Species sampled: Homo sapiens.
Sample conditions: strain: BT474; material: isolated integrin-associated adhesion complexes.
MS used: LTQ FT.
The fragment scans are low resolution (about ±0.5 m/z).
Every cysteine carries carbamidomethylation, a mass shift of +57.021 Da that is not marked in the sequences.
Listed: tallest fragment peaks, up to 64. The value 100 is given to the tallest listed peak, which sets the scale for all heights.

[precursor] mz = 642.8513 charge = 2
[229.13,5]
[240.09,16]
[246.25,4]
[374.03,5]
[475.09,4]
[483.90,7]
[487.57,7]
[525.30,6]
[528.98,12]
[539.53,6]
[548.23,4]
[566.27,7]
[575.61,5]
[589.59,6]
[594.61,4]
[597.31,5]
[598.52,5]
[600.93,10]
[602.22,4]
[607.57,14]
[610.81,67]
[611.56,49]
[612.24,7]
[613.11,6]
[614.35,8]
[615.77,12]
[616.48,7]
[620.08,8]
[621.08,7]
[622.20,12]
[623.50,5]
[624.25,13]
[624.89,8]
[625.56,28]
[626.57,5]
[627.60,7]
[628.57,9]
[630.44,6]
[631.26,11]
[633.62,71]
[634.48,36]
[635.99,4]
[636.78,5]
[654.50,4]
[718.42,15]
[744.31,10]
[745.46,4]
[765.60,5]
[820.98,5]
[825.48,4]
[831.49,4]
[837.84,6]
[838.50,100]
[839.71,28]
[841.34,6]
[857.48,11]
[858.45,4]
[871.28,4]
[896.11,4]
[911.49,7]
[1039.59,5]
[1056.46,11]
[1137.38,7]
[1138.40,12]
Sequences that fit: {"IIQEFLS(+79.97)KVK": "70%", "LLEKFS(+79.97)LVQK": "25%"}
More than one peptide fits the precursor and some of the fragments.
Peak assignments under the best match: 229.13: y2-NH3, 246.25: y2, 374.03: y3, 614.35: b5-NH3, 631.26: b5, 633.62: p-H2O²⁺, 744.31: b6, 745.46: b6 13C, 911.49: b7, 1039.59: b8, 1138.40: b9